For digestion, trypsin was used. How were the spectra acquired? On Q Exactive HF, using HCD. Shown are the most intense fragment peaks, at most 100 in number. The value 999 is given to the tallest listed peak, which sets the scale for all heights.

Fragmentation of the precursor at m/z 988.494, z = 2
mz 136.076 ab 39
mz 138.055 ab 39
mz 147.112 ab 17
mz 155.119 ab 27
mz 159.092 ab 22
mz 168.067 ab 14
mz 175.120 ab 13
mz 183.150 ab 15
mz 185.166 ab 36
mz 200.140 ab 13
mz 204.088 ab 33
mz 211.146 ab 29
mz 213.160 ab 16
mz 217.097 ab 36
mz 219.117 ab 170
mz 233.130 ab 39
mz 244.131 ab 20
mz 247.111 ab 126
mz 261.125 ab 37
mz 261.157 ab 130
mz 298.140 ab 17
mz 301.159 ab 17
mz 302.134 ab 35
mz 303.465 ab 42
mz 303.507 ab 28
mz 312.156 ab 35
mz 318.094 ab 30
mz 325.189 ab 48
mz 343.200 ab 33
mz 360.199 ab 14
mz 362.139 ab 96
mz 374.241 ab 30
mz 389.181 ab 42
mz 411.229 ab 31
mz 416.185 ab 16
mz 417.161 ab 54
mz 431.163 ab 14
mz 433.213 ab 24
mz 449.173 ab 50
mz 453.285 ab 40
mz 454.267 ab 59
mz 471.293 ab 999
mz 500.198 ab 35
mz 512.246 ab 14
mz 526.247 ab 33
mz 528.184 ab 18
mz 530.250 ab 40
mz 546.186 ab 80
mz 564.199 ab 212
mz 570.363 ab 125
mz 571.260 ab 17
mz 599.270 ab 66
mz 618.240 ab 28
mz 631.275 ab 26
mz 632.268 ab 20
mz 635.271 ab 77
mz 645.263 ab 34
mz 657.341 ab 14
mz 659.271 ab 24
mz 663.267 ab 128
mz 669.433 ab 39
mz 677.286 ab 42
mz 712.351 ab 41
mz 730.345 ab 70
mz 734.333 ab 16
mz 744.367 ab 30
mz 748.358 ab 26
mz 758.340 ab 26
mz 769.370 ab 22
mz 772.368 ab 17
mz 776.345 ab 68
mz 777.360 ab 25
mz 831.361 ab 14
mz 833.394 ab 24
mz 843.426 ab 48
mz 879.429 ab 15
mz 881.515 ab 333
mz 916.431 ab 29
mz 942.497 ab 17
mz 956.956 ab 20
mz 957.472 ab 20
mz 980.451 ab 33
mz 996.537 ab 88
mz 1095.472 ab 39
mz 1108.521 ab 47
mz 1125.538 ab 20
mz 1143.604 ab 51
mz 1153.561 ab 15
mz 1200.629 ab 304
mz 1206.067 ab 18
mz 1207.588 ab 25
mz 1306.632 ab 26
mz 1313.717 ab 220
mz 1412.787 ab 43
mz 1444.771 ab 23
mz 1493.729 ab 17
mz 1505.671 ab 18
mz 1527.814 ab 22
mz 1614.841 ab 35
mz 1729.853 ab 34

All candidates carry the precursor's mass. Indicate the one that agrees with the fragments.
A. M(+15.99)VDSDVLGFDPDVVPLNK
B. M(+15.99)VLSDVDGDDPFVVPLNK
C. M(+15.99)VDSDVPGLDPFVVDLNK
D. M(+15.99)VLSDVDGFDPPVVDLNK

Which one? A, M(+15.99)VDSDVLGFDPDVVPLNK.

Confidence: good
Peak annotations: 147.112 = y1 | 183.150 = int(PL-CO) | 185.166 = int(VL-CO) | 211.146 = int(PL) | 213.160 = int(VL) | 219.117 = a2 | 244.131 = y2-NH3 | 247.111 = b2 | 261.157 = y2 | 298.140 = b3-CH4SO | 302.134 = int(VDS) | 312.156 = int(PDV) | 318.094 = int(DSD) | 325.189 = int(PLN) | 362.139 = b3 | 374.241 = y3 | 417.161 = int(VDSD) | 431.163 = b4-H2O | 433.213 = int(LGFD) | 449.173 = b4 | 453.285 = y4-H2O | 454.267 = y4-NH3 | 471.293 = y4 | 500.198 = b5-CH4SO | 546.186 = b5-H2O | 564.199 = b5 | 570.363 = y5 | 599.270 = b6-CH4SO | 635.271 = a6 | 645.263 = b6-H2O | 663.267 = b6 | 669.433 = y6 | 712.351 = b7-CH4SO | 748.358 = a7 | 758.340 = b7-H2O | 769.370 = b8-CH4SO | 776.345 = b7 | 881.515 = y8 | 980.451 = b9 | 996.537 = y9 | 1095.472 = b10 | 1143.604 = y10 | 1200.629 = y11 | 1313.717 = y12 | 1412.787 = y13 | 1505.671 = b14 | 1527.814 = y14 | 1614.841 = y15 | 1729.853 = y16